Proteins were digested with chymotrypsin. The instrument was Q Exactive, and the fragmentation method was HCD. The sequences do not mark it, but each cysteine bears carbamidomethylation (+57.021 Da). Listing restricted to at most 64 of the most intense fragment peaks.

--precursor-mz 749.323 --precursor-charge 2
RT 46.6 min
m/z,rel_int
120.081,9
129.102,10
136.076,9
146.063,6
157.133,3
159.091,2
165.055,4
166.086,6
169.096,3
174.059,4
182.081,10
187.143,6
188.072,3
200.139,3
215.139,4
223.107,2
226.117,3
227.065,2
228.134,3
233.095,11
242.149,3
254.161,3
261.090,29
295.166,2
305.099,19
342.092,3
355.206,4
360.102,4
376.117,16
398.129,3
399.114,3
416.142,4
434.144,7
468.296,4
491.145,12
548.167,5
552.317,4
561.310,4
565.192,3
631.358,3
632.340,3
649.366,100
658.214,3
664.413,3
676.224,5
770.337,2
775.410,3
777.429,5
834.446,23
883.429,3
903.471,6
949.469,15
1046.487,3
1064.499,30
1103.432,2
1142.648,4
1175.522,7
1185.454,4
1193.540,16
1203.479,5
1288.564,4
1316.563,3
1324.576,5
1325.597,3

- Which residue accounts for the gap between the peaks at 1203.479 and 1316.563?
  The gap is 113.084, which matches leucine or isoleucine (L/I), residue mass 113.084.

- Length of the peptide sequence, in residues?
  It has 12 residues.

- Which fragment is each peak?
  649.366 y5; 1064.499 y9; 261.090 internal ME; 834.446 y7; 305.099 b2; 1193.540 y10; 376.117 internal MED; 949.469 y8; 491.145 internal MEDD; 233.095 internal ME-CO; 182.081 y1; 136.076 immonium Y; 1175.522 y10-H2O; 434.144 b3; 146.063 a1; 187.143 internal TL-CO; 777.429 y6; 1203.479 b10; 1324.576 y11; 1288.564 a11; 468.296 internal PRTL; 552.317 y4; 174.059 b1; 416.142 internal DDGQ; 360.102 internal EDD; 215.139 internal TL; 254.161 internal PR; 631.358 y5-H2O; 632.340 y5-NH3; 342.092 internal EDD-H2O; 1316.563 b11; 1046.487 y9-H2O; 226.117 internal QP; 295.166 y2

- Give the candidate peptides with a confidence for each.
  [Acetyl]-MMEDDGQPRTLY, probability 99%

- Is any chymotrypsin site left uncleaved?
  Cleavage was missed after L11, for a total of 1.